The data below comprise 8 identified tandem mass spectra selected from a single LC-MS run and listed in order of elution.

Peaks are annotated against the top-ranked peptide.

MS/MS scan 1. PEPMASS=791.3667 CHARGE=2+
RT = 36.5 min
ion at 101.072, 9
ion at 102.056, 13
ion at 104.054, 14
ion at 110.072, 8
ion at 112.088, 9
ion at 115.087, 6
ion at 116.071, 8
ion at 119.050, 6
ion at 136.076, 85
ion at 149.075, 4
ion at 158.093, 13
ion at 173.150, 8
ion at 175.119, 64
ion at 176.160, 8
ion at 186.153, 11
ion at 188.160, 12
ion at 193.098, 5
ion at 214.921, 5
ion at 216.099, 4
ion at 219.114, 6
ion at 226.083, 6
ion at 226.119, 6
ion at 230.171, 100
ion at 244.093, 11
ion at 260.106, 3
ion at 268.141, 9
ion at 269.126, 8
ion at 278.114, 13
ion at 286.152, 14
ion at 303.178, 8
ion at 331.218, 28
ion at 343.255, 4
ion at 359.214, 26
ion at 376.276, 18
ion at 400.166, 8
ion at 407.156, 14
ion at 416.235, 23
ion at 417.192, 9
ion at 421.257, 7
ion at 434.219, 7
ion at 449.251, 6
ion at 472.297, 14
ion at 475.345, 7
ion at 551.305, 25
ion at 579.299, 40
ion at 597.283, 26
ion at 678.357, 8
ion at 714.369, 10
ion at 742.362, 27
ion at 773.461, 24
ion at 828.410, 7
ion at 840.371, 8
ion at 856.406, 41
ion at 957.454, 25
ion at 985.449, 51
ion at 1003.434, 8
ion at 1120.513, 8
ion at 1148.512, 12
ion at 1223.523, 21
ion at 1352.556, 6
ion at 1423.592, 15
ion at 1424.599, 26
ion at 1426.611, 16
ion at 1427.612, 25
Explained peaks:
175.12  y1 +R
303.18  y2 +Q
434.22  y3 +M
597.28  y4 +Y
840.37  y6 +NE
1003.43  y7 +Y
1223.52  y9 +GY
359.21  b1 +[+229.1629]-E
416.24  b2 +G
579.30  b3 +Y
742.36  b4 +Y
856.41  b5 +N
985.45  b6 +E
1148.51  b7 +Y
158.09  y1-NH3
286.15  y2-NH3
417.19  y3-NH3
331.22  a1
551.31  a3
714.37  a4
828.41  a5
957.45  a6
1120.51  a7
216.10  int NE-CO
226.08  int NE-H2O
244.09  int NE
260.11  int MQ
278.11  int YN
407.16  int YNE
101.07  immonium Q
102.06  immonium E
104.05  immonium M
112.09  immonium R-NH3
136.08  immonium Y
230.17  whole tag
Possible identities:
  [+229.1629]-EGYYNEYMQR, firm

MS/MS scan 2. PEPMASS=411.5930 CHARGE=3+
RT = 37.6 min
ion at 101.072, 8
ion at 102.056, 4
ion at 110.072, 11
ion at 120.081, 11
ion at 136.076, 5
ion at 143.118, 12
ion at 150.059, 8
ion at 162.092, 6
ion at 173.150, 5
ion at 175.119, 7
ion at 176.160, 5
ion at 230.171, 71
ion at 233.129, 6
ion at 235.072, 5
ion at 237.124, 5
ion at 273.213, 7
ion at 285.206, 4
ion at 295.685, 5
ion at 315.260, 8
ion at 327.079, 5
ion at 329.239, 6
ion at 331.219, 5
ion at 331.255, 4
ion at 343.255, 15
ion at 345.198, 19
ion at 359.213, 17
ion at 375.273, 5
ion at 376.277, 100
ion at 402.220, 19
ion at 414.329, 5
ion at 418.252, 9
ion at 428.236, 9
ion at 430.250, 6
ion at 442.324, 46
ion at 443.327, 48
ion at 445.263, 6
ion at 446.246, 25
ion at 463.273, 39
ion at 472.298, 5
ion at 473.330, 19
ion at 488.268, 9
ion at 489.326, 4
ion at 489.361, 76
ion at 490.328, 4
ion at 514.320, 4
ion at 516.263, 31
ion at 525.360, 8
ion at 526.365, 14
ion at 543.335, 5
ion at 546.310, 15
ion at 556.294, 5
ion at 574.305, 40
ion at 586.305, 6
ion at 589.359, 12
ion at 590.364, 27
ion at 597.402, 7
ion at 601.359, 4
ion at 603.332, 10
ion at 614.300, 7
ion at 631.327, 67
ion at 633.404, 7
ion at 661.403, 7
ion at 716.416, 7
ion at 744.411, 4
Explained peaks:
376.28  y1 +K[+229.1629]
489.36  y2 +L
331.22  b1 +[+229.1629]-T
445.26  b2 +N
574.31  b3 +E
631.33  b4 +G
744.41  b5 +I
428.24  b2-NH3
556.29  b3-H2O
614.30  b4-NH3
546.31  a3
603.33  a4
716.42  a5
102.06  immonium E
230.17  whole tag
Possible identities:
  [+229.1629]-TNEGILK[+229.1629], firm

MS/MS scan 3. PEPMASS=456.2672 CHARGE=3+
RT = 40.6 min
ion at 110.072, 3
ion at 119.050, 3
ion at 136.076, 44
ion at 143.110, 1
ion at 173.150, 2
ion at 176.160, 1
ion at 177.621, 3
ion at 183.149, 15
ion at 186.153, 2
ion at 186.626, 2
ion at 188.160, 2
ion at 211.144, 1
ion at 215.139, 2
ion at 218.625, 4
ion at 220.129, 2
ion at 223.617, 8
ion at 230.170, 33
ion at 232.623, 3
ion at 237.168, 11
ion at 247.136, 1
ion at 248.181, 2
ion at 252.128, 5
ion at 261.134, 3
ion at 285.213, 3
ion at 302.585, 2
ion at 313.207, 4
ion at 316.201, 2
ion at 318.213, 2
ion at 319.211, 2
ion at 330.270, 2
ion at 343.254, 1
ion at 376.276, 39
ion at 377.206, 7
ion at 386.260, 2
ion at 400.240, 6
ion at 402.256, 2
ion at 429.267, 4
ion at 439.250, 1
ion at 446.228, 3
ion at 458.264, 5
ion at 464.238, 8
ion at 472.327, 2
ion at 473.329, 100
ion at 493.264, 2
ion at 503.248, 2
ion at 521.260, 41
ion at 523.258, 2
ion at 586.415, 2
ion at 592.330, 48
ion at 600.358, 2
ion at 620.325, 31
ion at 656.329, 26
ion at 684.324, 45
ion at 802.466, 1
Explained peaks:
376.28  y1 +K[+229.1629]
473.33  y2 +P
237.17  y2(2+)
586.42  y3 +L
377.21  b1 +[+229.1629]-M[+15.9949]
464.24  b2 +S
521.26  b3 +G
684.32  b4 +Y
400.24  b2-CH4SO
446.23  b2-H2O
503.25  b3-H2O
620.33  b4-CH4SO
493.26  a3
656.33  a4
183.15  int PL-CO
211.14  int PL
136.08  immonium Y
230.17  whole tag
Possible identities:
  [+229.1629]-M[+15.9949]SGYPLPK[+229.1629], firm
From protein: Titin (Ttn, A2ASS6)

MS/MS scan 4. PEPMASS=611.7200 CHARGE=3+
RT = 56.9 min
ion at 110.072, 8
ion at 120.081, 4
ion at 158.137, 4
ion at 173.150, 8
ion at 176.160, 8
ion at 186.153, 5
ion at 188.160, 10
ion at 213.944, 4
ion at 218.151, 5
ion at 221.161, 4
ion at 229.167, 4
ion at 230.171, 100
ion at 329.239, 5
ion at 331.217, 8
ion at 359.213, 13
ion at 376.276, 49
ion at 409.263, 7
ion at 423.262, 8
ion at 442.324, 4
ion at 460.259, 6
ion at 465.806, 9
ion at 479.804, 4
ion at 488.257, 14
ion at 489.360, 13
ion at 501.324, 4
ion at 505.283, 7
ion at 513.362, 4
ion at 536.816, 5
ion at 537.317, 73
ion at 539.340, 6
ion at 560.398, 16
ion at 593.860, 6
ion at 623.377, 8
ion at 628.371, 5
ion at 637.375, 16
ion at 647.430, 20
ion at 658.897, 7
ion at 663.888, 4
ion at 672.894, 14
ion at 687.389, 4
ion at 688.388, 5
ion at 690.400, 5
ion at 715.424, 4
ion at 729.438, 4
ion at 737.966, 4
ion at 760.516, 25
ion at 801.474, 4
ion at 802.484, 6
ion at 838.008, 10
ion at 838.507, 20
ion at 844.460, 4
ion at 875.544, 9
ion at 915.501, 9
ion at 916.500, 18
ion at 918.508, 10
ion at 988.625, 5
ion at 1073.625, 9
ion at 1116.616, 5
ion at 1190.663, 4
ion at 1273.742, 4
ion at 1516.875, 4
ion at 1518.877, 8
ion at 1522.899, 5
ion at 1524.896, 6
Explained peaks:
376.28  y1 +K[+229.1629]
489.36  y2 +I
560.40  y3 +A
647.43  y4 +S
760.52  y5 +L
875.54  y6 +D
988.63  y7 +I
737.97  y9(2+) +EK[+229.1629]
359.21  b1 +[+229.1629]-E
488.26  b2 +E
423.26  b3(2+) +K[+229.1629]
479.80  b4(2+) +I
1073.63  b5 +D
537.32  b5(2+)
593.86  b6(2+) +L
1273.74  b7 +S
637.38  b7(2+)
672.89  b8(2+) +A
729.44  b9(2+) +I
628.37  b7-H2O(2+)
663.89  b8-H2O(2+)
331.22  a1
460.26  a2
715.42  int EK[+229.1629]ID
230.17  whole tag
Possible identities:
  [+229.1629]-EEK[+229.1629]IDLSAIK[+229.1629], firm
From protein: Myosin light chain 1/3, skeletal muscle isoform (Myl1, P05977)

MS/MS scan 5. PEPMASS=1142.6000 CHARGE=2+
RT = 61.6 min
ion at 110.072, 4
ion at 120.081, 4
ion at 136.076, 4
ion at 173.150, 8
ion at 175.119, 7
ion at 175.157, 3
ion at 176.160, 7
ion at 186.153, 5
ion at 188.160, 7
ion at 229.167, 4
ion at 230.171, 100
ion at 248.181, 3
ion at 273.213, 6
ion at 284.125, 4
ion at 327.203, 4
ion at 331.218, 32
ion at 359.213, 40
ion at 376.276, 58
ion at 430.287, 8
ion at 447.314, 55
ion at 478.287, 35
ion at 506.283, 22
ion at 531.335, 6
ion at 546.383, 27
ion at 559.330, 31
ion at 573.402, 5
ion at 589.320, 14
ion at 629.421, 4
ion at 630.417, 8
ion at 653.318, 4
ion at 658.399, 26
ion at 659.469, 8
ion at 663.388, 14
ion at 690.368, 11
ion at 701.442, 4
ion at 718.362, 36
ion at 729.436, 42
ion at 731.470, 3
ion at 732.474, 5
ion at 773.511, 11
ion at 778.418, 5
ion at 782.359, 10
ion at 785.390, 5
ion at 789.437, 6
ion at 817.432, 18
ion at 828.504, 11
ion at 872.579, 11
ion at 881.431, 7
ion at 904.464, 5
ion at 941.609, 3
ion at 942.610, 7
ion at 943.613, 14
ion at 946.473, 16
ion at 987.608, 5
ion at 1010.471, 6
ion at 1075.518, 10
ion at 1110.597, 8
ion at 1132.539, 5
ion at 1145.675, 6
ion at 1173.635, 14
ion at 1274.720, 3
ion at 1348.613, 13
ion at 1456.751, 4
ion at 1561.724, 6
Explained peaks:
376.28  y1 +K[+229.1629]
447.31  y2 +A
546.38  y3 +V
659.47  y4 +I
773.51  y5 +N
872.58  y6 +V
987.61  y7 +D
1145.68  y9 +GT
1274.72  y10 +E
359.21  b1 +[+229.1629]-E
506.28  b2 +F
653.32  b3 +M[+15.9949]
782.36  b4 +E
881.43  b5 +V
1010.47  b6 +E
430.29  y2-NH3
589.32  b3-CH4SO
718.36  b4-CH4SO
817.43  b5-CH4SO
946.47  b6-CH4SO
1075.52  b7-CH4SO
1132.54  b8-CH4SO
1348.61  b10-CH4SO
1561.72  b12-CH4SO
331.22  a1
478.29  a2
1110.60  p-CH4SO(2+)
327.20  int VNI
120.08  immonium F
230.17  whole tag
Possible identities:
  [+229.1629]-EFM[+15.9949]EVEEGTDVNIVAK[+229.1629], firm
From protein: Titin (Ttn, A2ASS6)
Looks chimeric with: [+229.1629]-TVEVAVPADPANLDSEAK[+229.1629], charge 2, m/z 1142.63; its peaks: b3 559.33, b4 658.40, y4 663.39, b5 729.44, y5 778.42, b6 828.50, y9 1173.64, y12 1456.75

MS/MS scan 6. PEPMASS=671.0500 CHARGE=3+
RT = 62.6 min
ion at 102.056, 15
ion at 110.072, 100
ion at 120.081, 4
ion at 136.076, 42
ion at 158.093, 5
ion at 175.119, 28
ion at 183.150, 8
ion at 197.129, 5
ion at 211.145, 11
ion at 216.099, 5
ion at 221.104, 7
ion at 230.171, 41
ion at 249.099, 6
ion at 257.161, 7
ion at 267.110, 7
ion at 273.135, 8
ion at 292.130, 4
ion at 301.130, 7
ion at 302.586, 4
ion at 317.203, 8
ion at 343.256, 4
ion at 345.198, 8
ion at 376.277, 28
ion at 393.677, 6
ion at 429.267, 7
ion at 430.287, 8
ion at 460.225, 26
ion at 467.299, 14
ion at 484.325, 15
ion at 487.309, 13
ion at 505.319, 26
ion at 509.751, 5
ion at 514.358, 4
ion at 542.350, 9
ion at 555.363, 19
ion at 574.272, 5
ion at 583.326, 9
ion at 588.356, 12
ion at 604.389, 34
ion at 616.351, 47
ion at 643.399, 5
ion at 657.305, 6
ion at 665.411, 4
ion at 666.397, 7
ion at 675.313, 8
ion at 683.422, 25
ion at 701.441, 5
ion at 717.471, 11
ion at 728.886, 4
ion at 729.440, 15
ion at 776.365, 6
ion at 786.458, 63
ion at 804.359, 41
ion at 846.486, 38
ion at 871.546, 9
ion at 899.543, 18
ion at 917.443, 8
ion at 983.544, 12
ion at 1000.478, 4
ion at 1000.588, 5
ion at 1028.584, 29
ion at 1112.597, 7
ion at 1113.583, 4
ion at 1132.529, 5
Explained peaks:
175.12  y1 +R
484.33  y4 +PLV
555.36  y5 +A
683.42  y6 +Q
846.49  y7 +Y
983.54  y8 +H
1112.60  y9 +E
317.20  b1 +[+229.1629]-S
430.29  b2 +L
487.31  b3 +G
616.35  b4 +E
729.44  b5 +L
786.46  b6 +G
899.54  b7 +L
1028.58  b8 +E
583.33  b9(2+) +H
728.89  b11(2+) +YQ
158.09  y1-NH3
257.16  y2-NH3
467.30  y4-NH3
666.40  y6-NH3
588.36  a4
701.44  a5
871.55  a7
1000.59  a8
183.15  int PL-CO
211.15  int PL
249.10  int EH-H2O
267.11  int EH
273.14  int HY-CO
292.13  int YQ
301.13  int HY
102.06  immonium E
110.07  immonium H
136.08  immonium Y
230.17  whole tag
Possible identities:
  [+229.1629]-SLGELGLEHYQAPLVR, firm
From protein: Opioid growth factor receptor (Ogfr, Q99PG2)
Looks chimeric with: [+229.1629]-DDGGTEITNYIVEK[+229.1629], charge 3, m/z 671.36; its peaks: y1 376.28, b2 460.23, y2 505.32, b4 574.27, y3 604.39, b5 675.31, y4 717.47, b6 804.36, b7 917.44, b9 1132.53

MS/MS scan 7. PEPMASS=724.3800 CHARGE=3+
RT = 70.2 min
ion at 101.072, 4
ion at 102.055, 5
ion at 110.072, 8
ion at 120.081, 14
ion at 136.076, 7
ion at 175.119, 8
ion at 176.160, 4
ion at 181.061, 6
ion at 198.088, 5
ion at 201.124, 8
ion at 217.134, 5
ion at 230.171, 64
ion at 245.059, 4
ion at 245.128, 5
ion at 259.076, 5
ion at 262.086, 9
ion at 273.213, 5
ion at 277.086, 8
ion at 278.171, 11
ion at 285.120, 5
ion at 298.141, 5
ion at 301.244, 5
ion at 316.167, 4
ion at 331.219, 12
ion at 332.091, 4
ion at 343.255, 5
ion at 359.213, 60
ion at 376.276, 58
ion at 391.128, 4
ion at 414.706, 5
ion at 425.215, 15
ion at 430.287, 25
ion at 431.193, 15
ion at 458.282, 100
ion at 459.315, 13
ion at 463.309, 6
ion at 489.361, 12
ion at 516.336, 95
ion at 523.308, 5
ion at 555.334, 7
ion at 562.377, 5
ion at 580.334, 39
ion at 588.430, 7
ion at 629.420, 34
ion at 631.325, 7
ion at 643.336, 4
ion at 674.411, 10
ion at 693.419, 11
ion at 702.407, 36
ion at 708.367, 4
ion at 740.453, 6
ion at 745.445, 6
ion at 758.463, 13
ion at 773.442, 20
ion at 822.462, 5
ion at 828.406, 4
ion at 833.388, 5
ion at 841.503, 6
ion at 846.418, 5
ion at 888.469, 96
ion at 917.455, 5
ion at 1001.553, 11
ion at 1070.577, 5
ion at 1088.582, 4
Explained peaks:
376.28  y1 +K[+229.1629]
523.31  y2 +M[+15.9949]
580.33  y3 +G
693.42  y4 +I
822.46  y5 +E
359.21  b1 +[+229.1629]-E
458.28  b2 +V
555.33  b3 +P
702.41  b4 +F
773.44  b5 +A
888.47  b6 +D
1001.55  b7 +L
1088.58  b8 +S
459.32  y2-CH4SO
516.34  y3-CH4SO
629.42  y4-CH4SO
758.46  y5-CH4SO
1070.58  b8-H2O
331.22  a1
430.29  a2
674.41  a4
745.45  a5
201.12  int LS
217.13  int PF-CO
245.13  int PF
259.08  int M[+15.9949]E-H2O
262.09  int NM[+15.9949]
277.09  int M[+15.9949]E
316.17  int PFA
391.13  int NM[+15.9949]E
431.19  int PFAD
102.06  immonium E
120.08  immonium F
230.17  whole tag
Possible identities:
  [+229.1629]-EVPFADLSNM[+15.9949]EIGM[+15.9949]K[+229.1629], firm
From protein: Scaffold protein ILK (Ilk, O55222)

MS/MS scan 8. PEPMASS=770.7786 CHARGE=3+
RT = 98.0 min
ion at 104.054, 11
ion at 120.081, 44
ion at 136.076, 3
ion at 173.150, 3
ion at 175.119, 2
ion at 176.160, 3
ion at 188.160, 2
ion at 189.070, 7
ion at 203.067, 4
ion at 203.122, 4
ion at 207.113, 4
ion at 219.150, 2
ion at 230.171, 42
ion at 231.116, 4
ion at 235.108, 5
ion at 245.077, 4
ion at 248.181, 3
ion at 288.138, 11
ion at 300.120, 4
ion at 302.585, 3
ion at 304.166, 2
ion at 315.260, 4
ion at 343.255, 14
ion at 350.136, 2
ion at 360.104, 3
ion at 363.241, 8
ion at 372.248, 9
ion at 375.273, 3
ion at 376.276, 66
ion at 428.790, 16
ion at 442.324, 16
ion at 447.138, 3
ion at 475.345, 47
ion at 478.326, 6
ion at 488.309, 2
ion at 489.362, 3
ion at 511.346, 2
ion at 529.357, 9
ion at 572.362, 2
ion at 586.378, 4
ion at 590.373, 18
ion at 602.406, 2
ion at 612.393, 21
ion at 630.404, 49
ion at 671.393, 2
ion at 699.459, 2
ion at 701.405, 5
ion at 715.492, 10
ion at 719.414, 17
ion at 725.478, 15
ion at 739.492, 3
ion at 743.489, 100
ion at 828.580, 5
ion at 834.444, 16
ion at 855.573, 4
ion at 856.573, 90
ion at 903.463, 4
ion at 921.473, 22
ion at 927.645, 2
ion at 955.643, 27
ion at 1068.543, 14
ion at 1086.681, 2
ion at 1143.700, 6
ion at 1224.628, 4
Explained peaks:
376.28  y1 +K[+229.1629]
475.35  y2 +V
590.37  y3 +D
719.41  y4 +E
834.44  y5 +D
921.47  y6 +S
1068.54  y7 +F
1224.63  y9 +GV
343.26  b1 +[+229.1629]-L
442.32  b2 +V
529.36  b3 +S
630.40  b4 +T
743.49  b5 +L
856.57  b6 +L
955.64  b7 +V
1086.68  b8 +M
1143.70  b9 +G
572.36  y3-H2O
701.41  y4-H2O
903.46  y6-H2O
511.35  b3-H2O
612.39  b4-H2O
725.48  b5-H2O
315.26  a1
602.41  a4
715.49  a5
828.58  a6
927.65  a7
189.07  int MG
203.07  int SD
203.12  int VM-CO
207.11  int FS-CO
231.12  int VM
235.11  int FS
245.08  int DE
288.14  int VMG
304.17  int GVF
350.14  int FSD
360.10  int DED
447.14  int SDED
104.05  immonium M
120.08  immonium F
230.17  whole tag
Possible identities:
  [+229.1629]-LVSTLLVMGVFSDEDVK[+229.1629], firm
From protein: Ryanodine receptor 1 (Ryr1, E9PZQ0)

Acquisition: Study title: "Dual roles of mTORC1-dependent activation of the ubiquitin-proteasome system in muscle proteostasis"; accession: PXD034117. Sample source (organism): Mus musculus. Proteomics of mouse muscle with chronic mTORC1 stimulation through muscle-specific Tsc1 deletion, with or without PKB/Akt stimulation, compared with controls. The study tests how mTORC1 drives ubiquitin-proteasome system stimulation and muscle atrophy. The sample: material: skeletal muscle. The proteins had been digested by trypsin. MS instrument: Q Exactive HF.